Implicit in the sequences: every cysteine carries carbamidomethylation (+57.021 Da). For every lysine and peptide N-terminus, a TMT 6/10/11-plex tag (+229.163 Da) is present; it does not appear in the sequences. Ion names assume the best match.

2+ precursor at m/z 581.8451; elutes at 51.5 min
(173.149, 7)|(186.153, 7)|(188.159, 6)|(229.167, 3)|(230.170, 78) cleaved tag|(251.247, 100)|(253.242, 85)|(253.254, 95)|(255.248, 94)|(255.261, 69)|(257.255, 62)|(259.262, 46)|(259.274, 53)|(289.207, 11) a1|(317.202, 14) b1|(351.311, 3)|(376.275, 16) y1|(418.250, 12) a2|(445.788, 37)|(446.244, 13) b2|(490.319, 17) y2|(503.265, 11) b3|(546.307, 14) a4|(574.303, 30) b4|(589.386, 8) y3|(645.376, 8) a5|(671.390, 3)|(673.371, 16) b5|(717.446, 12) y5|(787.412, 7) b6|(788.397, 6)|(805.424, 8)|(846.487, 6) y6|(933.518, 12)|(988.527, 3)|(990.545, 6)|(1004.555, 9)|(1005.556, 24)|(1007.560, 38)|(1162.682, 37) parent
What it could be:
1. SEGAVNK (prob. 0.99)
PTMs: only the fixed ones
Mass error: -0.2 ppm
From protein: RING-type E3 ubiquitin transferase (MGAL_10B059328, A0A8B6DZG3)
Residues: 578-584
Precursor neutral mass: 1161.676 Da

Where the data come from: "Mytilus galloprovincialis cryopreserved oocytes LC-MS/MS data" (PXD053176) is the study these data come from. Taxonomy: Mytilus galloprovincialis. Sample details: material: oocytes; multiplexed conditions: seawater control, DMSO 1.5 M, ethylene glycol 1.5 M, each cryoprotectant with flash freezing or monitored slow freezing; fraction: 3. The proteins had been digested by trypsin. For these measurements the instrument was LTQ Orbitrap Elite.